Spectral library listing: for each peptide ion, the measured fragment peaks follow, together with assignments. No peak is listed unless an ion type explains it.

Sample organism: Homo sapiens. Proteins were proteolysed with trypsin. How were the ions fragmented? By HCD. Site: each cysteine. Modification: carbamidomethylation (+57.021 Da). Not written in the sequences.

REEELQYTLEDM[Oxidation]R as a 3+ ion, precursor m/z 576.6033
  101.072(1980) imm Q
  102.055(297) imm E
  112.087(511) imm R-17
  136.076(9999) imm Y
  157.108(211) y1-18
  158.093(680) y1-17
  175.119(1864) y1
  187.145(1598) int(TL-28)
  197.129(235) int(TL-18)
  215.139(676) int(TL)
  242.150(441) int(LQ)
  243.133(268) int(EL)
  258.157(6171) a2
  286.150(601) b2
  322.155(1993) y2
  373.183(843) y3-64
  387.200(738) a3
  398.168(253) b3-17
  415.193(1450) b3
  437.182(291) y3
  502.227(1771) y4-64
  516.241(1811) b8-18^2+
  527.214(630) b4-17
  544.237(7983) b4
  566.225(1545) y4
  615.310(2436) y5-64
  629.327(1506) a5
  657.320(3830) b5
  679.313(2783) y5
  716.356(2734) y6-64
  757.388(1876) a6
  780.358(866) y6
  785.379(4404) b6
  879.419(1750) y7-64
  948.440(459) b7
  1031.475(536) b8-18
Confidence in the match: very high